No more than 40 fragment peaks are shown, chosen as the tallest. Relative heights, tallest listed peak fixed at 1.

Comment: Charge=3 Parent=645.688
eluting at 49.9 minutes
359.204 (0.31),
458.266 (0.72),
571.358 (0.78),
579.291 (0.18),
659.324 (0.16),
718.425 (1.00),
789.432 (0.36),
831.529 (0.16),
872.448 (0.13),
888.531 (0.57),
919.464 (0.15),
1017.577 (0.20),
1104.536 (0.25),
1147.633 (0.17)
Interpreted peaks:
| m/z | ion |
|---|---|
| 359.204 | y_3 +SPR |
| 571.358 | y_5 +LV |
| 718.425 | y_6 +F |
| 888.531 | y_8 +GL |
| 1017.577 | y_9 +E |
| 579.291 | b_5 |
| 789.432 | b_7 +PL |
| 1104.536 | b_10 +EEG |
Proposed peptide: (cam)-LFFGGPLEEGLFLVSPR [70%]

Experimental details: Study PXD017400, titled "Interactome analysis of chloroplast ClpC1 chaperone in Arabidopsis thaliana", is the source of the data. The sample under study is from Arabidopsis thaliana. Sample details: material: rosette leaf, StrepTactin affinity eluate. The digesting enzyme was trypsin. Run on Q Exactive.